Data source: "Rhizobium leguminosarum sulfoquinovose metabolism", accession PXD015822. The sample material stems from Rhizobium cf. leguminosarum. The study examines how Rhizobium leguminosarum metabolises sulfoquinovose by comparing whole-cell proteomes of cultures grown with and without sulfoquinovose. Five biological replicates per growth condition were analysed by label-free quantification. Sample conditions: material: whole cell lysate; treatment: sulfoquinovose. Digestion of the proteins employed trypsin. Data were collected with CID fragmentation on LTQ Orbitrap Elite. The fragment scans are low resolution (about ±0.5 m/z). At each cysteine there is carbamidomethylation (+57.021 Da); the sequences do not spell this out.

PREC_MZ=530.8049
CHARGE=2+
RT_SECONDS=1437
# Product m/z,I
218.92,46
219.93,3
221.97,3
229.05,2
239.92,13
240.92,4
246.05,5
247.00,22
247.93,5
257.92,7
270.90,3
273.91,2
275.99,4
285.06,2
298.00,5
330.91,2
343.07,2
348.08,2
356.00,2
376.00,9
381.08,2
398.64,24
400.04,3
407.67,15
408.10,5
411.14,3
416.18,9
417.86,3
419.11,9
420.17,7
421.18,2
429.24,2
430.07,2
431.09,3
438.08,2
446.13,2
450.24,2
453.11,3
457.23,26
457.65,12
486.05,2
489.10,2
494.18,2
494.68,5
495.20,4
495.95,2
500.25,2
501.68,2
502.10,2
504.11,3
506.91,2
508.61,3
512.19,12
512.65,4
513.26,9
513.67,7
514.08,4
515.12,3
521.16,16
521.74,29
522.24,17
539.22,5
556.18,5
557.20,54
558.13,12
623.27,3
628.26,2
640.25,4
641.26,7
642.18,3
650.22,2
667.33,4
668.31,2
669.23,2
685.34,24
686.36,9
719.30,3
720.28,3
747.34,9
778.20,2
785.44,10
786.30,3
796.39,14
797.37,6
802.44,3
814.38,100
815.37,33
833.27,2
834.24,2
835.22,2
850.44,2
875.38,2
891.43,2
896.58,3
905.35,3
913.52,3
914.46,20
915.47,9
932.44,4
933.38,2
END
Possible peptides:
  FVEKPALEK (high)
PTMs: none
Error: -1.1 ppm
Matched intensity: 58%
Stretches of unproven order: P5-L7
Fragment ions: 814.38: y7, 557.20: y5, 218.92: a2, 815.37: y7 iso1, 521.74: prec-H2O++, 457.23: y8++, 685.34: y6, 247.00: b2, 914.46: b8, 407.67: y7++, 796.39: y7-H2O, 558.13: y5 iso1, 785.44: b7, 686.36: y6 iso1, 915.47: b8 iso1, 376.00: b3, 539.22: y5-H2O, 275.99: y2, 667.33: y6-H2O, 786.30: b7 iso1, 504.11: b4, 913.52: y8, 348.08: a3